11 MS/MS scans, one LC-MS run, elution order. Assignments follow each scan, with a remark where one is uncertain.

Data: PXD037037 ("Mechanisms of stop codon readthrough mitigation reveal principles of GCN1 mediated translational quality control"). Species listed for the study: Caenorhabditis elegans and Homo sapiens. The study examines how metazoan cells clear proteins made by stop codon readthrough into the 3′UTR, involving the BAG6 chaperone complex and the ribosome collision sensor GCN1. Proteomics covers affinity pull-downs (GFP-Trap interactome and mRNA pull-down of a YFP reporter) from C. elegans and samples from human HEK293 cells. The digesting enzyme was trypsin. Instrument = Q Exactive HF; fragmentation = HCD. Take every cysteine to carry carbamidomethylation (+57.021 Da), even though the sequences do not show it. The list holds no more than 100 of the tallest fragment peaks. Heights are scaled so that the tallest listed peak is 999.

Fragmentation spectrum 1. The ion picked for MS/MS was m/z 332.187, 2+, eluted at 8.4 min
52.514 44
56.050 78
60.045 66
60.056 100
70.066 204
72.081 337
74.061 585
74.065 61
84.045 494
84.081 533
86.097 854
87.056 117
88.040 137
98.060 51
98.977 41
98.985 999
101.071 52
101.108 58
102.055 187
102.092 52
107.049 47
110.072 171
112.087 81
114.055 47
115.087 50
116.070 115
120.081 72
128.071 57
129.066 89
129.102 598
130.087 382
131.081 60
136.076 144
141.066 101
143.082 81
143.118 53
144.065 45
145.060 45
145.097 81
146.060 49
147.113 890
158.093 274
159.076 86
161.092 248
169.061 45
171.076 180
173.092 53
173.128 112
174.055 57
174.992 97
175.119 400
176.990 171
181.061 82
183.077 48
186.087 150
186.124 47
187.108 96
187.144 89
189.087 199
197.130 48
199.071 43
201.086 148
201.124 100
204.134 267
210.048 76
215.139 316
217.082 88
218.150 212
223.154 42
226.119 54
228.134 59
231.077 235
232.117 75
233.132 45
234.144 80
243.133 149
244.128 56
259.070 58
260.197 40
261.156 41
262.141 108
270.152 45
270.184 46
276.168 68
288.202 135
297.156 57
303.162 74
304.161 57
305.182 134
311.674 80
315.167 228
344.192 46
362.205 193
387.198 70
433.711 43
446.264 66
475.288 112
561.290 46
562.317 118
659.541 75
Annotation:
147.11 y1
204.13 y2
305.18 y3
362.21 y4
475.29 y5
562.32 y6
189.09 b2
129.10 y1-H2O
130.09 y1-NH3
186.12 y2-H2O
187.11 y2-NH3
344.19 y4-H2O
173.09 y4-NH3²⁺
171.08 b2-H2O
74.06 a1
161.09 a2
60.05 immonium S
84.08 immonium K-NH3
86.10 immonium L/I
101.11 immonium K
Candidate: TSLGTGK
Certainty: good
Mods: none; Theoretical neutral mass: 662.3599 Da; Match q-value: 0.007; Residues the ladder does not order: none

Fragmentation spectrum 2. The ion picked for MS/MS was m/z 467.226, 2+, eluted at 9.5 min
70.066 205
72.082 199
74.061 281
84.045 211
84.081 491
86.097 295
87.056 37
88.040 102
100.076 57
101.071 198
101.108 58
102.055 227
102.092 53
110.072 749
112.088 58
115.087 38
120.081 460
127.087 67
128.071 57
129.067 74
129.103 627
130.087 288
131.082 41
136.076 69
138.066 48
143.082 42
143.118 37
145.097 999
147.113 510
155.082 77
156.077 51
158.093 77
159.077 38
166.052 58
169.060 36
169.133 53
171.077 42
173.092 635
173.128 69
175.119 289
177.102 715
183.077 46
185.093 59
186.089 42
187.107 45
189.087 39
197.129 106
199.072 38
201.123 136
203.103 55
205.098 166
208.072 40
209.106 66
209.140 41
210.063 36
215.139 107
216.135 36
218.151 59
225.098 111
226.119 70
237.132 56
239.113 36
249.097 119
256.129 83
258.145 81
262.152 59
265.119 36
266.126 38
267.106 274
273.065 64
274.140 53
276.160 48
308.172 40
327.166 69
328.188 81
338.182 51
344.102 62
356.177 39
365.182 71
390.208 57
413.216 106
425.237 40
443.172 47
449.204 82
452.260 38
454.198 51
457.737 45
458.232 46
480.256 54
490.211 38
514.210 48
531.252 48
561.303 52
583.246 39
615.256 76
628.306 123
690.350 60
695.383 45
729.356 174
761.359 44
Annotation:
147.11 y1
276.16 y2
413.22 y3
628.31 y5
729.36 y6
365.18 y6²⁺
205.10 b2
129.10 y1-H2O
130.09 y1-NH3
258.15 y2-H2O
356.18 y6-H2O²⁺
177.10 a2
74.06 immonium T
84.05 immonium E-H2O
84.08 immonium K-NH3
101.07 immonium Q
101.11 immonium K
102.06 immonium E
110.07 immonium H
120.08 immonium F
Candidate: GFTSQHEK
Certainty: tentative

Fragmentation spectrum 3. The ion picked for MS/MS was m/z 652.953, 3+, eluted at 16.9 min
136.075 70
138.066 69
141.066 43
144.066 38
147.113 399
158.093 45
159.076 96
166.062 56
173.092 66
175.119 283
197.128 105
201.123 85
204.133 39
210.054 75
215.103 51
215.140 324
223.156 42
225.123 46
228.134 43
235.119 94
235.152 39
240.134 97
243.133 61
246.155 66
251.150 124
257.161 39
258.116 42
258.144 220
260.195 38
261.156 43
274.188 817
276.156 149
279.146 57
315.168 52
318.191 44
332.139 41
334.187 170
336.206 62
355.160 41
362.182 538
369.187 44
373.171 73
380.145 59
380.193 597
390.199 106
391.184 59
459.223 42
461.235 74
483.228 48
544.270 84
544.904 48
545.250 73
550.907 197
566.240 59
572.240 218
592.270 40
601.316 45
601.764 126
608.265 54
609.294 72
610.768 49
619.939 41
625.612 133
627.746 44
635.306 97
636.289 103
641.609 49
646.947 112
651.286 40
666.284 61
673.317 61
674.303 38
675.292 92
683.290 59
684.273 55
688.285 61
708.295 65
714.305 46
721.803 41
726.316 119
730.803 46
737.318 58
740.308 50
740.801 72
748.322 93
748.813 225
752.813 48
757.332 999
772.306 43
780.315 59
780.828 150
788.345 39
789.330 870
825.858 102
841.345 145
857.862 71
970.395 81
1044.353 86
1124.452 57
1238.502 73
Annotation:
147.11 y1
276.16 y2
390.20 y3
461.24 y4
608.27 y5
737.32 y6
683.29 y11²⁺
740.80 y12²⁺
789.33 y13²⁺
857.86 y14²⁺
572.24 y14³⁺
243.13 b2
380.19 b3
592.27 b5
610.77 b10²⁺
675.29 b11²⁺
748.81 b12²⁺
841.35 b14²⁺
258.14 y2-H2O
373.17 y3-NH3
544.27 y5-CH4SO
673.32 y6-CH4SO
788.35 y7-CH4SO
651.29 y11-CH4SO²⁺
757.33 y13-CH4SO²⁺
780.32 y13-H2O²⁺
825.86 y14-CH4SO²⁺
225.12 b2-H2O
362.18 b3-H2O
601.76 b10-H2O²⁺
666.28 b11-H2O²⁺
215.14 a2
646.95 prec-H2O³⁺
223.16 int. LH-CO
235.12 int. HP
251.15 int. LH
369.19 int. PDR
483.23 int. PDRN
726.32 int. PDRNQD
Candidate: ELHPDRNQDDEM[+15.9949]ANEK
Certainty: firm
Mods: oxidation on M12; Theoretical neutral mass: 1955.8279 Da; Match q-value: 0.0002; Residues the ladder does not order: E1-L2, R6-D10

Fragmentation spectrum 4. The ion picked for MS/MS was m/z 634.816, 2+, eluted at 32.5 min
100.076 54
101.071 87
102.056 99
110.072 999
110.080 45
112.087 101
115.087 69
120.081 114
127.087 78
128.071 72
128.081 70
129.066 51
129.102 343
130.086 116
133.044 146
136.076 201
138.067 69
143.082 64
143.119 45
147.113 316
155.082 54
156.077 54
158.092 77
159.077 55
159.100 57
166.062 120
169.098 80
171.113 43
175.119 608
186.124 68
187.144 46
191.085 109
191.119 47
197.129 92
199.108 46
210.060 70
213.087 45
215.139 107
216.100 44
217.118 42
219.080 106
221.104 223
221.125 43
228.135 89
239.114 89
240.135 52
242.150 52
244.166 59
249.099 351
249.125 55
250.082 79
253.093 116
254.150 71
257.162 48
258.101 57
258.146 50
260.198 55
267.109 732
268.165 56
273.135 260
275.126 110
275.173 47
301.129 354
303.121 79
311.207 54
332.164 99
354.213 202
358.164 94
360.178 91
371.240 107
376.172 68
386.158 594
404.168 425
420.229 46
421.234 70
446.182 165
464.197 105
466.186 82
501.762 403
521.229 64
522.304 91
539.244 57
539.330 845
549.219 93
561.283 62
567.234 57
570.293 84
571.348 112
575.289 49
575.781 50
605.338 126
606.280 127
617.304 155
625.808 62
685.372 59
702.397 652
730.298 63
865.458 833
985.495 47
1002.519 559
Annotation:
175.12 y1
371.24 y3
539.33 y5
702.40 y6
865.46 y7
1002.52 y8
501.76 y8²⁺
570.29 y9²⁺
267.11 b2
404.17 b3
567.23 b4
730.30 b5
158.09 y1-NH3
257.16 y2-NH3
354.21 y3-NH3
522.30 y5-NH3
685.37 y6-NH3
985.50 y8-NH3
249.10 b2-H2O
386.16 b3-H2O
549.22 b4-H2O
102.06 a1
239.11 a2
376.17 a3
625.81 prec-H2O²⁺
169.10 int. PA
197.13 int. PV
268.17 int. APV
273.14 int. HY-CO
275.13 int. HH
301.13 int. HY
332.16 int. YPA
464.20 int. HYY
110.07 immonium H
112.09 immonium R-NH3
136.08 immonium Y
Candidate: EHHYYPAPVR
Certainty: firm
Mods: none; Theoretical neutral mass: 1267.6098 Da; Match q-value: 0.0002; Residues the ladder does not order: P6-A7, P8-V9

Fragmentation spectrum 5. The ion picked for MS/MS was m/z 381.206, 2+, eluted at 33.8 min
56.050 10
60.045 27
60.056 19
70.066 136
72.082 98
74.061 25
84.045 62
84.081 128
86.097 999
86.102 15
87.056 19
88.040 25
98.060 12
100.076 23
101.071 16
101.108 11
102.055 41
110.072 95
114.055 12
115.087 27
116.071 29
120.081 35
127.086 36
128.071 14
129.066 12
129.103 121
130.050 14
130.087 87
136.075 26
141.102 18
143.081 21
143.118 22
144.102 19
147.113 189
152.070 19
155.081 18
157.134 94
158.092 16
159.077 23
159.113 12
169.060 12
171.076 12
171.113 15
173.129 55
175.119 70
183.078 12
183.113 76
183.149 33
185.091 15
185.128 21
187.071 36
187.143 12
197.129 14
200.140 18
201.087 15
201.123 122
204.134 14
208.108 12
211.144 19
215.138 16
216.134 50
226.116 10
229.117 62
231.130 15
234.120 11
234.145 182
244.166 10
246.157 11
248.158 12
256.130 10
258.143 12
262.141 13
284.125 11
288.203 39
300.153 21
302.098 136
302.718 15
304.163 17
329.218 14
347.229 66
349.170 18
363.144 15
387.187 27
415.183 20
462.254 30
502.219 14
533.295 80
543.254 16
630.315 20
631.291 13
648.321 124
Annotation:
147.11 y1
234.15 y2
347.23 y3
462.25 y4
533.30 y5
648.32 y6
229.12 b2
300.15 b3
415.18 b4
129.10 y1-H2O
130.09 y1-NH3
216.13 y2-H2O
329.22 y3-H2O
258.14 y5-H2O²⁺
630.32 y6-H2O
631.29 y6-NH3
201.12 a2
387.19 a4
159.08 int. DA-CO
187.07 int. DA
302.10 int. DAD
60.05 immonium S
84.08 immonium K-NH3
86.10 immonium L/I
88.04 immonium D
101.11 immonium K
Candidate: LDADLSK
Certainty: good
Mods: none; Theoretical neutral mass: 760.3967 Da; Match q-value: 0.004; Residues the ladder does not order: none

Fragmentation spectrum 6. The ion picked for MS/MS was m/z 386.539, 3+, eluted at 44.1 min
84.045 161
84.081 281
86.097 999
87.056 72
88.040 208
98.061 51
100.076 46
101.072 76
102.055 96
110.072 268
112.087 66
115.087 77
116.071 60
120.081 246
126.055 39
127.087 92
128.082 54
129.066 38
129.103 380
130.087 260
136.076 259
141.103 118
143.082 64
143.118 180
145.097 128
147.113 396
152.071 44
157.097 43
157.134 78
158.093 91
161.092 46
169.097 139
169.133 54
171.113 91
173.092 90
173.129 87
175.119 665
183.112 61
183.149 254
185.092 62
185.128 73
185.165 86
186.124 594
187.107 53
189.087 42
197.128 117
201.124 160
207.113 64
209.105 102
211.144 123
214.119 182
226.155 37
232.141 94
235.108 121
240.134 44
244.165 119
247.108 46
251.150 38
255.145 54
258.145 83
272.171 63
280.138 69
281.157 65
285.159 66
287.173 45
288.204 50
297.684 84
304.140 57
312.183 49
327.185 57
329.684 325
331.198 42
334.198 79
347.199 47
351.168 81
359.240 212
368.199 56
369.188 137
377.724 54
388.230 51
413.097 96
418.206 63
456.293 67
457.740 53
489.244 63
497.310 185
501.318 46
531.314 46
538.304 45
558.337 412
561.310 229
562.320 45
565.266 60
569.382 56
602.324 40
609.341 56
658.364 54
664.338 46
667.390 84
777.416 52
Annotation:
147.11 y1
347.20 y3
565.27 y5
664.34 y6
777.42 y7
457.74 y8²⁺
173.09 b2
129.10 y1-H2O
130.09 y1-NH3
258.15 y2-H2O
145.10 a2
84.05 immonium E-H2O
84.08 immonium K-NH3
86.10 immonium L/I
102.06 immonium E
110.07 immonium H
Candidate: TAAHLVSMAEK
Certainty: firm
Mods: none; Theoretical neutral mass: 1156.5910 Da; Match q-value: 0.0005; Residues the ladder does not order: T1-A2, S7-M8, A9-E10

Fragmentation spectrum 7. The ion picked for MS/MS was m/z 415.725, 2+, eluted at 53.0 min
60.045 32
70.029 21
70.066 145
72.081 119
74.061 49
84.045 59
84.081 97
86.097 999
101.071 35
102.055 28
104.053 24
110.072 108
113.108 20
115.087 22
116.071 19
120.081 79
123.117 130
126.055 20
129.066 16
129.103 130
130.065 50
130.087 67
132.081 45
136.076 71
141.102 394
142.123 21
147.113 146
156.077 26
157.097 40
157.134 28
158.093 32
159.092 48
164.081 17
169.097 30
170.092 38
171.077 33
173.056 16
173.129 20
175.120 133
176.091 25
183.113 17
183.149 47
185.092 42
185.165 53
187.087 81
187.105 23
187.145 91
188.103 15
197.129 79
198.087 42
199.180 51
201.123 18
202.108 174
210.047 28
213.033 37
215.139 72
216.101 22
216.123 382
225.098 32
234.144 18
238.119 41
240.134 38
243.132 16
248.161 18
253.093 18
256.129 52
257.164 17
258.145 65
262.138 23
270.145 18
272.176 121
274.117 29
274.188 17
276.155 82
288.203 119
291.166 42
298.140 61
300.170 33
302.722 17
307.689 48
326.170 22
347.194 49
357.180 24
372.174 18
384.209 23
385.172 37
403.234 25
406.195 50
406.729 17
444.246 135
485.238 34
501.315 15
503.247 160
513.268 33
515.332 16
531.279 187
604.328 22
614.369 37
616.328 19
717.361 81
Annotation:
147.11 y1
276.16 y2
347.19 y3
444.25 y4
531.28 y5
717.36 y6
300.17 b2
129.10 y1-H2O
130.09 y1-NH3
258.15 y2-H2O
513.27 y5-H2O
272.18 a2
238.12 int. SPA-H2O
256.13 int. SPA
298.14 int. PAE
385.17 int. SPAE
60.05 immonium S
70.07 immonium P
84.05 immonium E-H2O
84.08 immonium K-NH3
86.10 immonium L/I
102.06 immonium E
159.09 immonium W
Candidate: LWSPAEK
Certainty: good
Mods: none; Theoretical neutral mass: 829.4334 Da; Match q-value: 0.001; Residues the ladder does not order: none

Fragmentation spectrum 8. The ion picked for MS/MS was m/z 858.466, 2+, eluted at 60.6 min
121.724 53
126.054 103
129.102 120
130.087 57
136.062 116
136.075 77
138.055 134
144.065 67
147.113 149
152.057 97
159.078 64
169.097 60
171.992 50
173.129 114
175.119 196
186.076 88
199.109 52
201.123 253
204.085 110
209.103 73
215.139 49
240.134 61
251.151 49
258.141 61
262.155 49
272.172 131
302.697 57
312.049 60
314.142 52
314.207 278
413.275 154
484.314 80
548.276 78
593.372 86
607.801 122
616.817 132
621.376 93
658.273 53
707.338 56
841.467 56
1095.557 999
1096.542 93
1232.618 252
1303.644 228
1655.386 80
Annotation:
175.12 y1
262.16 y2
1095.56 y10
548.28 y10²⁺
1232.62 y11
616.82 y11²⁺
1303.64 y12
201.12 b2
314.21 b3
413.28 b4
484.31 b5
621.38 b6
607.80 y11-H2O²⁺
173.13 a2
209.10 int. AH
251.15 int. IH
Candidate: SILVAHPSGNIHEVSR
Certainty: good
Mods: none; Theoretical neutral mass: 1714.9115 Da; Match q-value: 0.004; Residues the ladder does not order: S1-I2, P7-V14

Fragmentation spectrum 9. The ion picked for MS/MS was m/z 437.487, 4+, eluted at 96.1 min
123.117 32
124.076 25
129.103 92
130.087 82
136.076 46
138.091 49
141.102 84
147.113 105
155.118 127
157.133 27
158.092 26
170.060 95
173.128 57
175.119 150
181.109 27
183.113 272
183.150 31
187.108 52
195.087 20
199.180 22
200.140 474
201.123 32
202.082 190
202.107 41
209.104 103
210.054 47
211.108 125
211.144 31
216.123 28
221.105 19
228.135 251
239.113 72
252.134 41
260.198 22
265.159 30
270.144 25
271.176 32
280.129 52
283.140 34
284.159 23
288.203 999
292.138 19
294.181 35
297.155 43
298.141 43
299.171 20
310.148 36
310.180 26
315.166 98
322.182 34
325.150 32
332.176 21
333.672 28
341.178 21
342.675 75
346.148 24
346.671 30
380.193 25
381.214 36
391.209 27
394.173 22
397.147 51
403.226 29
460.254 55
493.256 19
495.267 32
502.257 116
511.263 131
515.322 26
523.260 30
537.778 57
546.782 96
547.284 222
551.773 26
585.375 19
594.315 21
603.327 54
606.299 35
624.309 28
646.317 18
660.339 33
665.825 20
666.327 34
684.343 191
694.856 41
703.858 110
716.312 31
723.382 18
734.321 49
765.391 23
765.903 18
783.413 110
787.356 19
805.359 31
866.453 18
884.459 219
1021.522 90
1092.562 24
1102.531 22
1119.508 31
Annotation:
175.12 y1
288.20 y2
403.23 y3
460.25 y4
547.28 y5
684.34 y6
342.68 y6²⁺
783.41 y7
884.46 y8
1021.52 y9
511.26 y9²⁺
341.18 y9³⁺
1092.56 y10
546.78 y10²⁺
603.33 y11²⁺
660.34 y12²⁺
703.86 y13²⁺
228.14 b2
158.09 y1-NH3
271.18 y2-NH3
666.33 y6-H2O
333.67 y6-H2O²⁺
866.45 y8-H2O
502.26 y9-H2O²⁺
537.78 y10-H2O²⁺
594.32 y11-H2O²⁺
694.86 y13-H2O²⁺
211.11 b2-NH3
200.14 a2
173.13 int. LS-CO
181.11 int. AH-CO
183.11 int. LS-H2O
201.12 int. LS
202.08 int. SN
209.10 int. AH
221.11 int. HT-H2O
239.11 int. HT
297.16 int. NLS-H2O
299.17 int. NLA
315.17 int. NLS
397.15 int. HSGD
Candidate: INLSNLAHTVHSGDLR
Certainty: firm
Mods: none; Theoretical neutral mass: 1745.9173 Da; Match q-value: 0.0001; Residues the ladder does not order: I1-N2

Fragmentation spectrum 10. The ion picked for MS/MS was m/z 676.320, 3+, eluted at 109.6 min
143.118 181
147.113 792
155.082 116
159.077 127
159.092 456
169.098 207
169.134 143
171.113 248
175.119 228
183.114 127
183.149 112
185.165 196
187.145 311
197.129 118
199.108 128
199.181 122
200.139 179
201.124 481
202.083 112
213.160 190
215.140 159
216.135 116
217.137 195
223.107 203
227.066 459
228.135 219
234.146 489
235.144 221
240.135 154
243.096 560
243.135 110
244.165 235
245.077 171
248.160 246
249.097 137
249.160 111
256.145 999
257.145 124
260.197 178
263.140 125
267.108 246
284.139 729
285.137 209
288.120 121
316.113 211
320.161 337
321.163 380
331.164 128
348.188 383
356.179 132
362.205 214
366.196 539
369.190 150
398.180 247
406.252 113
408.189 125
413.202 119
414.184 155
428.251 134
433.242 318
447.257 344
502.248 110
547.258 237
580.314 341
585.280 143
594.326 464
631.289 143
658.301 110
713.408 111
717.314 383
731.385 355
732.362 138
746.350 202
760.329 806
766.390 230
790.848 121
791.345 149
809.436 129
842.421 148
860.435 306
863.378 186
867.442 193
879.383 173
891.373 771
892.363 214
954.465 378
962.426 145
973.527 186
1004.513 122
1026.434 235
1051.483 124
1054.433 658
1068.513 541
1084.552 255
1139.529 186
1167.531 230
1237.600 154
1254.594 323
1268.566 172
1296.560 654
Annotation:
147.11 y1
234.15 y2
348.19 y3
447.26 y4
594.33 y5
731.39 y6
366.20 y6²⁺
860.44 y7
502.25 b4
631.29 b5
760.33 b6
891.37 b7
1054.43 b8
1167.53 b9
1296.56 b10
717.31 b11²⁺
790.85 b12²⁺
216.14 y2-H2O
331.16 y3-NH3
842.42 y7-H2O
863.38 a7
1026.43 a8
1139.53 a9
1268.57 a10
791.35 b12²⁺ M+1
Candidate: VMRDEEMYLEHFVNSK
Certainty: firm
Mods: none; Theoretical neutral mass: 2025.9288 Da; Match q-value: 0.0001; Residues the ladder does not order: V1-D4

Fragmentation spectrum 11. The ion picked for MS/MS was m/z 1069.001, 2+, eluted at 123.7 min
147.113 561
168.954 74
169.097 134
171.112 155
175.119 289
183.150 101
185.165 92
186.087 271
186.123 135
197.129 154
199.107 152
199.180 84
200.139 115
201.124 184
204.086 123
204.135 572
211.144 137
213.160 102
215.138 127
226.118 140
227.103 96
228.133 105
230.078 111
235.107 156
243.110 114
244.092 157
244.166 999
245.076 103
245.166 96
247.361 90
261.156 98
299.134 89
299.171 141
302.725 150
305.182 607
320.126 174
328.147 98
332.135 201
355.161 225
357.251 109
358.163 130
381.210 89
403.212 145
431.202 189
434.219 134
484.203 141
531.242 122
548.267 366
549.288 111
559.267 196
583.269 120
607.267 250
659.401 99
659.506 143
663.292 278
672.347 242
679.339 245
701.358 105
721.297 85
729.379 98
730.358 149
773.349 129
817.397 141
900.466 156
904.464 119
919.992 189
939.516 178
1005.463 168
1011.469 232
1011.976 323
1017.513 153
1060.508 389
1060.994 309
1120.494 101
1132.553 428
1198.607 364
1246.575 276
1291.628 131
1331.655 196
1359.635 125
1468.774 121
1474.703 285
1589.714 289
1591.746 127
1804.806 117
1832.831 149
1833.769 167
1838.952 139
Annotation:
147.11 y1
204.14 y2
305.18 y3
434.22 y4
548.27 y5
663.29 y6
1005.46 y9
1120.49 y10
1011.47 y18²⁺
320.13 b3
607.27 b5
817.40 b7
1017.51 b9
1132.55 b10
1246.58 b11
1474.70 b13
1589.71 b14
1832.83 b16
186.12 y2-H2O
531.24 y5-NH3
235.11 a2
1011.98 y18²⁺ M+1
Candidate: DFGMRPISLDNIDDNETGK
Certainty: firm
Mods: none; Theoretical neutral mass: 2135.9793 Da; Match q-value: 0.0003; Residues the ladder does not order: F2-G3, M4-R5, P6-I7, S8-L9, I12-D13